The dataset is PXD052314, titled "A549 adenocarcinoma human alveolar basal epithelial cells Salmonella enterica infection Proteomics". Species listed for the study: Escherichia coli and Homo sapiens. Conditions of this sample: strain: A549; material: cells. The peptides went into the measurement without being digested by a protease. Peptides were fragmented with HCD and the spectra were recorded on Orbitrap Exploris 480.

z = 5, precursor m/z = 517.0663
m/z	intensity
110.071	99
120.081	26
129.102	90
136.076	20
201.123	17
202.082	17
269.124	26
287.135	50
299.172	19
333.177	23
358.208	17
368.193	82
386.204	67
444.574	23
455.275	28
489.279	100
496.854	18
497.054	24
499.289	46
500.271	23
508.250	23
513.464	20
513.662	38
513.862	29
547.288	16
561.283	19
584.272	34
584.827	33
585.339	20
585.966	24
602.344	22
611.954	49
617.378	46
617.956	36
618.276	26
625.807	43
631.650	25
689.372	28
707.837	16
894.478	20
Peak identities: 489.28 [y4], 617.38 [y5], 584.83 [y10(2+)], 444.57 [y11(3+)], 585.97 [y15(3+)], 631.65 [y16(3+)], 455.28 [b4], 602.34 [b5], 689.37 [b6], 561.28 [b10(2+)], 625.81 [b11(2+)], 584.27 [b15(3+)], 617.96 [b16(3+)], 358.21 [y3-17], 513.46 [parent-18(5+)], 513.66 [parent-17(5+)], 110.07 [H immonium], 120.08 [F immonium], 136.08 [Y immonium], 513.86 [parent-17(5+) isotope]
Putative IDs:
1. ARLNFSHGTHEYHAETIKNVRT [confident, 99%]
PTMs: none
Precursor error: +0.2 ppm
Intensity explained: 51%
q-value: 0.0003
From protein: Pyruvate kinase PKM (PKM, P14618)
Measured neutral mass: 2580.295 Da
Order not fixed by the main ion series: A1-N4, G8-H10, H13-E15, N19-T22